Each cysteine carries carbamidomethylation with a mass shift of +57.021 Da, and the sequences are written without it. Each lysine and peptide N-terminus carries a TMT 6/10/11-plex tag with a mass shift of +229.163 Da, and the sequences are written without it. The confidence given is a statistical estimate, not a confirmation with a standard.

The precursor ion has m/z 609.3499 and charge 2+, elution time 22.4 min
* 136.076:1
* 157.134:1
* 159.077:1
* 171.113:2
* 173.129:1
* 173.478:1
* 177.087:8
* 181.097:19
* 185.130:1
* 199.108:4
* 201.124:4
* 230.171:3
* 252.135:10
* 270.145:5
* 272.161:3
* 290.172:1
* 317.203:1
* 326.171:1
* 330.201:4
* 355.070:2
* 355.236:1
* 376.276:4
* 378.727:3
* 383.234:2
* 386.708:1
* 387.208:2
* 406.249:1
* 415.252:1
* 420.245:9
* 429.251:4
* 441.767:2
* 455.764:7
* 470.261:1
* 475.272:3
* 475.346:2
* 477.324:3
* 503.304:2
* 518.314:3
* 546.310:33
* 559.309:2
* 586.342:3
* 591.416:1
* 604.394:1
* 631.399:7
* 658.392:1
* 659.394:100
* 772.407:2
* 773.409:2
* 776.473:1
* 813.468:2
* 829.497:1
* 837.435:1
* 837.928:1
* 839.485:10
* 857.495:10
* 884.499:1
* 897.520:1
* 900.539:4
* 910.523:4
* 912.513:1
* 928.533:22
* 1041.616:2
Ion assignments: {"b5": 659.394, "b4": 546.310, "b8": 928.533, "int PT-H2O": 181.097, "b7": 857.495, "int PTA-H2O": 252.135, "b7-H2O": 839.485, "y2": 177.087, "a5": 631.399, "int PTA": 270.145, "b8-H2O": 910.523, "int PT": 199.108, "a8": 900.539, "int LS": 201.124, "b3": 475.272, "tag ion": 230.171, "y3-H2O": 272.161, "a4": 518.314, "int PT-CO": 171.113, "b9": 1041.616, "y6": 559.309, "int PTALS": 470.261, "int LS-CO": 173.129, "y3": 290.172, "b1": 317.203, "a7": 829.497, "int AL-CO": 157.134, "int AL": 185.130, "y2-H2O": 159.077}
Likeliest peptide: SGTALPTALSA
Confidence in the match: 99%
Formula: C50[13C]4H93N12[15N]O18; Mass error: -1.1 ppm; Intensity explained: 78%; Backbone bonds with an ion: 7 of 10; Neutral mass: 1216.685 Da; Order not fixed by the main ion series: G2-T3, P6-T7, S10-A11

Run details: The sample derives from Chlamydomonas reinhardtii. Conditions of this sample: material: extracellular vesicles from culture medium. Proteolytic enzyme: trypsin. Tandem mass spectra were obtained on Orbitrap Fusion by means of HCD fragmentation.